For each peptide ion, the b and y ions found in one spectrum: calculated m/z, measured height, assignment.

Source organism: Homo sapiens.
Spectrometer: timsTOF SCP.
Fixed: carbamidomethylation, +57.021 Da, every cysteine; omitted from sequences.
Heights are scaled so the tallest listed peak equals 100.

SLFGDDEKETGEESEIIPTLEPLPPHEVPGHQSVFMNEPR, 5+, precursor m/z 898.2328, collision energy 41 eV
272.172,58 [y2]
348.192,37 [b3]
401.214,98 [y3]
405.213,70 [b4]
490.237,57 [y8^2]
515.257,62 [y4]
520.240,90 [b5]
554.266,100 [y9^2]
590.262,48 [b11^2]
622.796,69 [y10^2]
635.267,96 [b6]
646.298,32 [y5]
699.833,85 [y12^2]
719.304,69 [b13^2]
749.367,52 [y13^2]
762.820,79 [b14^2]
764.310,12 [b7]
793.366,56 [y6]
813.888,86 [y14^2]
827.342,93 [b15^2]
882.418,70 [y15^2]
883.884,83 [b16^2]
892.405,25 [b8]
892.435,49 [y7]
930.944,64 [y16^2]
979.467,60 [y8]
979.471,100 [y17^2]
1084.539,65 [y19^2]
1107.525,28 [y9]
1308.559,54 [b12]
1497.727,57 [y13]

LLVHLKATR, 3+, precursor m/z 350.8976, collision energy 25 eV
276.167,65 [y2]
347.204,38 [y3]
363.224,94 [y6^2]
475.299,100 [y4]
588.383,72 [y5]
725.442,39 [y6]

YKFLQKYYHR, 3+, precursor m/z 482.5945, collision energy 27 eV
292.166,39 [b2]
312.178,58 [y2]
439.234,42 [b3]
447.733,94 [y6^2]
475.241,100 [y3]
486.271,63 [b7^2]
504.275,50 [y7^2]
552.318,22 [b4]
577.809,67 [y8^2]
638.305,36 [y4]
641.856,75 [y9^2]
766.399,37 [y5]
894.458,60 [y6]

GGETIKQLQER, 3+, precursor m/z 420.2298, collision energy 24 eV
244.093,57 [b3]
304.162,84 [y2]
345.140,35 [b4]
401.233,45 [y6^2]
432.220,73 [y3]
457.775,49 [y7^2]
478.264,62 [b9^2]
508.298,44 [y8^2]
545.304,100 [y4]
572.820,45 [y9^2]
586.320,24 [b6]
673.363,62 [y5]
714.378,7 [b7]
801.458,39 [y6]
914.542,26 [y7]

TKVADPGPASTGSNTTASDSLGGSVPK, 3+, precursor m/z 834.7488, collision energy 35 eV
244.166,85 [y2]
329.218,81 [b3]
400.255,66 [b4]
473.746,71 [y10^2]
515.282,67 [b5]
541.777,63 [b12^2]
544.309,56 [y6]
559.788,47 [y12^2]
585.293,80 [b13^2]
610.312,100 [y13^2]
642.315,45 [b14^2]
669.357,28 [b7]
692.839,55 [b15^2]
743.363,83 [b16^2]
744.425,58 [y8]
778.881,58 [b17^2]
822.397,74 [b18^2]
859.452,55 [y9]
879.911,35 [b19^2]
946.484,45 [y10]
1017.521,10 [y11]
1025.526,38 [b11]
1051.995,83 [y23^2]
1118.569,26 [y12]

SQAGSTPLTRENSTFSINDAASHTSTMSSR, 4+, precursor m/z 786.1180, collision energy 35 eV
287.135,35 [b3]
344.156,49 [b4]
385.179,76 [y7^2]
480.223,61 [y4]
532.743,100 [y10^2]
668.303,55 [y6]
769.351,64 [y7]
782.855,73 [y15^2]